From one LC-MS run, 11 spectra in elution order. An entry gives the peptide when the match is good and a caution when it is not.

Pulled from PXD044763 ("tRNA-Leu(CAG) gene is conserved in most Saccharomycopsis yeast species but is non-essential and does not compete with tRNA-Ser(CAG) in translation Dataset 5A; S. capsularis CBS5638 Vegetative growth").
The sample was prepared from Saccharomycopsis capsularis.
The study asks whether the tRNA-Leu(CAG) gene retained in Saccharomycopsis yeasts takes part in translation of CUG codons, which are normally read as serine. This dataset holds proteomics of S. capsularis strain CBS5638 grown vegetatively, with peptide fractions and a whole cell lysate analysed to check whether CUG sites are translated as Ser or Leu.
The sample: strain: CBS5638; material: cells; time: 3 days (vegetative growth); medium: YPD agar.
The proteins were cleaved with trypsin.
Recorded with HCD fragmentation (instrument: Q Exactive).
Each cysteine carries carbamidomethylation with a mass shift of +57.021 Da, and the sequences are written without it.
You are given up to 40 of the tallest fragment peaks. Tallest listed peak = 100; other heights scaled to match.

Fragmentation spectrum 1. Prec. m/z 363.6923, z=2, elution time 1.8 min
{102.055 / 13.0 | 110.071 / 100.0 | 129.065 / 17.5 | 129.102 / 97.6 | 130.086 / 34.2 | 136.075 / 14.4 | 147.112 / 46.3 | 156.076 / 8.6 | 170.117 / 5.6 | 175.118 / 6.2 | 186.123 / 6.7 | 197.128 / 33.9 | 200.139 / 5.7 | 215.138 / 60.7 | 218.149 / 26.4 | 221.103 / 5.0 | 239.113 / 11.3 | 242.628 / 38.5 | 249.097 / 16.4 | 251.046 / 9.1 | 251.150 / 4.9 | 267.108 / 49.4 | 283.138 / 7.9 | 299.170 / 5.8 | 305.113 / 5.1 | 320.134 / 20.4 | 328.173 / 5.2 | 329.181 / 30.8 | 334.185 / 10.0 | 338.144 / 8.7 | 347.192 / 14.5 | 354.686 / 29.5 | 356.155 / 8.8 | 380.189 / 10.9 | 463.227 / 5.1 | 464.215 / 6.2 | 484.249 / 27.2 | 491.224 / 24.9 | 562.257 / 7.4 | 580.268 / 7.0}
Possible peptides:
* NPAPEAK - 0.30
Matched peaks:
imm(E): 102.055
y1-18: 129.102
y1-17: 130.086
y1: 147.112
y2-18: 200.139
y2: 218.149
b3: 283.138
y3-18: 329.181
y3: 347.192
precursor-18^2+: 354.686
b4: 380.189
b5-18: 491.224
b6-18: 562.257
b6: 580.268

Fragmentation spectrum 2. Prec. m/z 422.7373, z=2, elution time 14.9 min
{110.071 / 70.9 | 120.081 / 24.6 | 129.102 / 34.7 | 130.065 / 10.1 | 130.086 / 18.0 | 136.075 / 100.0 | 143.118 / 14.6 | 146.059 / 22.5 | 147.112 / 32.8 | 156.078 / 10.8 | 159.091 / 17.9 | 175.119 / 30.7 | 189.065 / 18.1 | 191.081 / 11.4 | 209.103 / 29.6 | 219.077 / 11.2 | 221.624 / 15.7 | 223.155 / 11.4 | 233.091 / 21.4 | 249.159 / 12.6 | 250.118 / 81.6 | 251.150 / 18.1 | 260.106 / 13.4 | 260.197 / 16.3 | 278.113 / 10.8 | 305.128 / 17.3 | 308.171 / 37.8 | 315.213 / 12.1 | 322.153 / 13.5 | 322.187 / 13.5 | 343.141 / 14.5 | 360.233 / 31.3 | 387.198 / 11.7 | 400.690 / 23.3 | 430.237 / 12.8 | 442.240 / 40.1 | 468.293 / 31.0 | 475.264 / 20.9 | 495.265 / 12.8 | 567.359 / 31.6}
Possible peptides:
* NYVAHIK - 0.40
Matched peaks:
imm(H): 110.071
y1-18: 129.102
y1-17: 130.086
imm(Y): 136.075
y1: 147.112
internal AH: 209.103
internal HI-28: 223.155
a2: 250.118
internal HI: 251.150
y2: 260.197
b2: 278.113
internal VAH: 308.171
internal AHI: 322.187
y4: 468.293
y5: 567.359

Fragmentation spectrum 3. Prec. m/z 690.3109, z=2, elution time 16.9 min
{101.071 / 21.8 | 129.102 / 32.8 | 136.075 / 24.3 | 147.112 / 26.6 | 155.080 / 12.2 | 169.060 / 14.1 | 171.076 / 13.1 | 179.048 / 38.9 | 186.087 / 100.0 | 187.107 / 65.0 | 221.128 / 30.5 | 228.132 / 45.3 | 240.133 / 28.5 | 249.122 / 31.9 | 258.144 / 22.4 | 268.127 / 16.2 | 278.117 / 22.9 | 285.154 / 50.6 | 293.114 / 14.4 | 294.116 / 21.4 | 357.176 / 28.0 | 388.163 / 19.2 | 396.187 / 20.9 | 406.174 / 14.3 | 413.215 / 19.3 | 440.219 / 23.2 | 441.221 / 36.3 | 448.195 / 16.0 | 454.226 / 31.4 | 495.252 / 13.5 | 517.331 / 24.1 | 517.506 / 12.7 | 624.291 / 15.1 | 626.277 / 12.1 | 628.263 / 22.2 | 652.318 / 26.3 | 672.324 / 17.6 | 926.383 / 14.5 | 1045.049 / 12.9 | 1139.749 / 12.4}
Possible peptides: no reliable match

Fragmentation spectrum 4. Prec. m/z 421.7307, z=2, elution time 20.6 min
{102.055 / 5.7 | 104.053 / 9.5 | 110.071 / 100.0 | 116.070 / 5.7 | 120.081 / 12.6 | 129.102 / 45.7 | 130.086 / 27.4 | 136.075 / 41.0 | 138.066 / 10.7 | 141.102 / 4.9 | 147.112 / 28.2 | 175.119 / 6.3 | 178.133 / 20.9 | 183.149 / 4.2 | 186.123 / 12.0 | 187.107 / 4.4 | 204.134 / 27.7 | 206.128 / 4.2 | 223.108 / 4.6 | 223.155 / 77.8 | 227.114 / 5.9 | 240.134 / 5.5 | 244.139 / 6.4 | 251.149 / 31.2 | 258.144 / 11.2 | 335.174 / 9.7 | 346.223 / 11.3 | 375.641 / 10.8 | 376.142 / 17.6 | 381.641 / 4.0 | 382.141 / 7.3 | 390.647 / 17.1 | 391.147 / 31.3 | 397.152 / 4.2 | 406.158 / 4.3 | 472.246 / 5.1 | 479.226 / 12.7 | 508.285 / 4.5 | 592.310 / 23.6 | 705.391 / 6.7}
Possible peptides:
* HLIM(ox)NAK - 0.80
Matched peaks:
imm(M): 104.053
imm(H): 110.071
y1-18: 129.102
y1-17: 130.086
y1: 147.112
a2: 223.155
b2: 251.149
b3-18: 346.223
y4: 479.226
y5: 592.310
y6: 705.391

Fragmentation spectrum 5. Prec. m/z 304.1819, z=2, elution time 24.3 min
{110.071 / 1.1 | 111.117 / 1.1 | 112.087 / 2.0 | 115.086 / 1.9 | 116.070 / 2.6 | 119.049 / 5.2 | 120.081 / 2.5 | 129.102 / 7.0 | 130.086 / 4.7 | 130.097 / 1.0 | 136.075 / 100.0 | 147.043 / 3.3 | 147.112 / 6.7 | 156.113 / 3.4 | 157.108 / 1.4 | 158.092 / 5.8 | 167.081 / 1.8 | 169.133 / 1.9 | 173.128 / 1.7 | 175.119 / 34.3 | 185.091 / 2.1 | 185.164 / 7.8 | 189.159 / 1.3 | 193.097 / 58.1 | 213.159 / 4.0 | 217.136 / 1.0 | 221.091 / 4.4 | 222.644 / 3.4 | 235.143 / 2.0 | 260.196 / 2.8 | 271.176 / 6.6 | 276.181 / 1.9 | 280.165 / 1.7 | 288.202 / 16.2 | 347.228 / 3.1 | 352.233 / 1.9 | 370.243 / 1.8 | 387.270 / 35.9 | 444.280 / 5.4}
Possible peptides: unidentified

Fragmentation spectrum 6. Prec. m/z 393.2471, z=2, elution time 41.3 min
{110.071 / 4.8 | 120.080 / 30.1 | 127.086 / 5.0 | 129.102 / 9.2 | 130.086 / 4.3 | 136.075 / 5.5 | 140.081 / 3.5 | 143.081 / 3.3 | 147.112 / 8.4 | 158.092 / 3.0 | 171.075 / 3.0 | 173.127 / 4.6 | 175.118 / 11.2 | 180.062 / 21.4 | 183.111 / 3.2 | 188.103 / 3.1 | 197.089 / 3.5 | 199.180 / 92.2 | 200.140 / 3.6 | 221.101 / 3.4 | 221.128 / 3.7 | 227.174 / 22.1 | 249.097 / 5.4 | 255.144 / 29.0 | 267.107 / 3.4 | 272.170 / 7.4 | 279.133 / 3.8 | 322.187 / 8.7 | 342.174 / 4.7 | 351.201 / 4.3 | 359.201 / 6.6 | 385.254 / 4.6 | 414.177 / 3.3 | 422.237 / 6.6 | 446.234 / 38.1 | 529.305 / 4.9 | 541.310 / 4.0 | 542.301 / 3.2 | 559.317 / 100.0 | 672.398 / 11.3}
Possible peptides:
* LIISSPR - 0.98
Chemical formula: C35H64N10O10; Share of listed intensity explained: 66%
Matched peaks:
y1-17: 158.092
y1: 175.118
a2: 199.180
b2: 227.174
y2-17: 255.144
y2: 272.170
y3-17: 342.174
y3: 359.201
y4: 446.234
y5-18: 541.310
y5: 559.317
y6: 672.398

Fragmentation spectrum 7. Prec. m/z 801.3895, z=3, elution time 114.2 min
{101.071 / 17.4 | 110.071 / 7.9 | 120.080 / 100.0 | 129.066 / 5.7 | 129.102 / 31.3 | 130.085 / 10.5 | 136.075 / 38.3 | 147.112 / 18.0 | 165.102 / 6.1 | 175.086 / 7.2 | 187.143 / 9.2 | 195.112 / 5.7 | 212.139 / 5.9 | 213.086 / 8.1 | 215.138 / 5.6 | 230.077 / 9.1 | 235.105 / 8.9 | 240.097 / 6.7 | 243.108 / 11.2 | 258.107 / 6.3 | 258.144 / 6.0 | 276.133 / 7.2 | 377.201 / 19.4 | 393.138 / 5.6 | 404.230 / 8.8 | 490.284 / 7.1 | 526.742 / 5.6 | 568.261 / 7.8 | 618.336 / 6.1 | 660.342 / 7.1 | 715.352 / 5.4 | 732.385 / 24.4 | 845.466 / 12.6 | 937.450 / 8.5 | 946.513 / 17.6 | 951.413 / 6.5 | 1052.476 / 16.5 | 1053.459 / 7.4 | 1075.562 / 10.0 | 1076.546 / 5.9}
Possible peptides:
* KFQQQYNDFQETINQLTEK - 0.99
Chemical formula: C106H160N28O36; Share of listed intensity explained: 84%
Matched peaks:
imm(Q): 101.071
imm(F): 120.080
y1-18: 129.102
y1-17: 130.085
imm(Y): 136.075
y1: 147.112
internal TI-28: 187.143
internal TI: 215.138
internal ND: 230.077
internal QE-18: 240.097
internal NQ: 243.108
internal QE: 258.107
y2-18: 258.144
internal FQ: 276.133
y3: 377.201
internal YND: 393.138
b3: 404.230
y4: 490.284
b8^2+: 526.742
y5: 618.336
b5: 660.342
y6-17: 715.352
y6: 732.385
y7: 845.466
b7: 937.450
y8: 946.513
b8: 1052.476
y9: 1075.562

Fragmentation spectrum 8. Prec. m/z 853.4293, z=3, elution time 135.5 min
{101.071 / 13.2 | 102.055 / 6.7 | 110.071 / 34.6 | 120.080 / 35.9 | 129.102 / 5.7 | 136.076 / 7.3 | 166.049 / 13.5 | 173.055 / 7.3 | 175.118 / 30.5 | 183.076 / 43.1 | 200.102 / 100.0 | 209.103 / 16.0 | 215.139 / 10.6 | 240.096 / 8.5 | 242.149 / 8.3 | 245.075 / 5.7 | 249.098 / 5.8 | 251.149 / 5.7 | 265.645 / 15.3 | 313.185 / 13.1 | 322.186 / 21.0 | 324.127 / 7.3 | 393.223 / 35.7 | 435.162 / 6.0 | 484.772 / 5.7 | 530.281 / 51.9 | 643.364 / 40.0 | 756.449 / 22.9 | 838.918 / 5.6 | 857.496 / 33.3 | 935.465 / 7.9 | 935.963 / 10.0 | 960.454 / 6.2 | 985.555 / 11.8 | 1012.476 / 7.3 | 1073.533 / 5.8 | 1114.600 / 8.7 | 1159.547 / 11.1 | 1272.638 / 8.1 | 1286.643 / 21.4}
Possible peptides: no confident match

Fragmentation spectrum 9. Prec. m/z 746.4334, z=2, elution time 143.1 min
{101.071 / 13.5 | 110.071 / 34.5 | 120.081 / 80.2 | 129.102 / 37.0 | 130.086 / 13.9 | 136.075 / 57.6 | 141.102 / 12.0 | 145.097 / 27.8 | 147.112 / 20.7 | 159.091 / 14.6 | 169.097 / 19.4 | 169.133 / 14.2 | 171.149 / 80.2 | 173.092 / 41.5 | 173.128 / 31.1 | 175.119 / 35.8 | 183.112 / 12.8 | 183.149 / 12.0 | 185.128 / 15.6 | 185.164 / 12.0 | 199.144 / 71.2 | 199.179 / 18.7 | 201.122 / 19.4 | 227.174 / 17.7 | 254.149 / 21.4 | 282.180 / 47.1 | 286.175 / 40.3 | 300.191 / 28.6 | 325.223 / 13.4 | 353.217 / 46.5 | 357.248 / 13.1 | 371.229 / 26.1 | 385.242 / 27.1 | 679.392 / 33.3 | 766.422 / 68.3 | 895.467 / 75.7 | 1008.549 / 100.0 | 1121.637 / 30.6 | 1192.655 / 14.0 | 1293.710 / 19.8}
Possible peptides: not identified

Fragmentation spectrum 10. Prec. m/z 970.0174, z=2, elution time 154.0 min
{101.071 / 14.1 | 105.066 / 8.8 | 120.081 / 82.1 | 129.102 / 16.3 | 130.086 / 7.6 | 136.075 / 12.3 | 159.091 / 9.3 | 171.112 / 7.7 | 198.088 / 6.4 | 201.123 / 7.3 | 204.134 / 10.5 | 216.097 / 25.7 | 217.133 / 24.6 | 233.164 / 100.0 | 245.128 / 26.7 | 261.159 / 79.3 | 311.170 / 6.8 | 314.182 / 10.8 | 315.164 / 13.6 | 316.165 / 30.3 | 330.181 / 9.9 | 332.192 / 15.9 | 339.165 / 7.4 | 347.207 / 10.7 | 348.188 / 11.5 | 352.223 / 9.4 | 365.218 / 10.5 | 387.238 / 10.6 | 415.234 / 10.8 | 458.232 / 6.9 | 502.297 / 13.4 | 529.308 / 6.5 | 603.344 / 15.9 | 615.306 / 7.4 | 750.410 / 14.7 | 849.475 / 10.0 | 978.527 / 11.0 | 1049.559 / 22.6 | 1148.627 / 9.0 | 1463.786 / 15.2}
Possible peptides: no peptide assigned

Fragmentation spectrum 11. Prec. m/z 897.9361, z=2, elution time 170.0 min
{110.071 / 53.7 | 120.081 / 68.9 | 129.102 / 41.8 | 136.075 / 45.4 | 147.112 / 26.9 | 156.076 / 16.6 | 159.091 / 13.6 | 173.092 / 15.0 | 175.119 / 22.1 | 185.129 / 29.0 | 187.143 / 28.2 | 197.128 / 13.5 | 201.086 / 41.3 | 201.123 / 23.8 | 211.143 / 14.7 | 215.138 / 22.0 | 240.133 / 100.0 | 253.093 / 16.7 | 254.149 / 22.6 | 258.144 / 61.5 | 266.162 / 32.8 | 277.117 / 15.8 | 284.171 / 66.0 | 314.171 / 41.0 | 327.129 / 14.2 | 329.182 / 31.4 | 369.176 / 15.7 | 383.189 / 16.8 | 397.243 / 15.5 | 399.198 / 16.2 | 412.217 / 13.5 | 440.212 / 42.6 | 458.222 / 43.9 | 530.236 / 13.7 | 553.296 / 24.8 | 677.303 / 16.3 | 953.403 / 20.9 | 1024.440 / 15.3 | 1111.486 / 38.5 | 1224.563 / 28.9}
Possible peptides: unidentified